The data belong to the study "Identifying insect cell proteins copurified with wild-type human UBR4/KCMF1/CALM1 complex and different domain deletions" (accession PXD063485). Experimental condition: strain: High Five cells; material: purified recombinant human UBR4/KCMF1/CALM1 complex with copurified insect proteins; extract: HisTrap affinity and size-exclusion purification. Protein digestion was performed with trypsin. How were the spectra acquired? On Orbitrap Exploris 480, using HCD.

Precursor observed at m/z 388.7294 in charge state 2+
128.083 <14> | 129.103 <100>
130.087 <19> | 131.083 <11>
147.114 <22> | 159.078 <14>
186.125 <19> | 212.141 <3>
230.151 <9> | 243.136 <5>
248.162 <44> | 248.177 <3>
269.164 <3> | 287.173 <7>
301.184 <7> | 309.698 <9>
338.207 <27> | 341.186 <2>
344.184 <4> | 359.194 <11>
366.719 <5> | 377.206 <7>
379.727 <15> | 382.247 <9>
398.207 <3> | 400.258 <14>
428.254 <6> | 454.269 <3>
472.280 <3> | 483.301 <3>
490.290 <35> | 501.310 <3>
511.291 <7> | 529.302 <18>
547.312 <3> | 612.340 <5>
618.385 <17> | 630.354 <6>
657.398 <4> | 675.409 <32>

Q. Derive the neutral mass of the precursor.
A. Taking the proton mass 1.00728 off the m/z and then multiplying by 2 gives 775.444 Da.

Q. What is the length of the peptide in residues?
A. The peptide is 7 residues long.

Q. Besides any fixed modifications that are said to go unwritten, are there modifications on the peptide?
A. Modifications to report: none.

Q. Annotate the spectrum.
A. 147.114 is y1; 248.162 is y2; 377.206 is y3; 490.290 is y4; 618.385 is y5; 309.698 is y5^2; 675.409 is y6; 338.207 is y6^2; 159.078 is b2; 287.173 is b3; 400.258 is b4; 529.302 is b5; 630.354 is b6; 129.103 is y1-18; 130.087 is y1-17; 230.151 is y2-18; 359.194 is y3-18; 472.280 is y4-18; 301.184 is y5-17^2; 657.398 is y6-18; 269.164 is b3-18; 382.247 is b4-18; 511.291 is b5-18; 612.340 is b6-18; 131.083 is a2; 501.310 is a5; 379.727 is precursor-18^2; 186.125 is GK internal; 243.136 is LE internal; 344.184 is LET internal; 428.254 is GKLE internal

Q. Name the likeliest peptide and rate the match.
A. TGKLETK
Confidence in the match: 0.99

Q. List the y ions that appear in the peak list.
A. y1, y2, y3, y4, y5 and y6.

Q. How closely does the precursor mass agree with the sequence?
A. Using the theoretical m/z of 388.7293, one obtains an error of +0.4 ppm.

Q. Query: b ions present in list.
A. b2, b3, b4, b5 and b6.

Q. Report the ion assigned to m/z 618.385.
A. The m/z 618.385 peak is y5, meaning the last 5 residues (KLETK), charge 1+.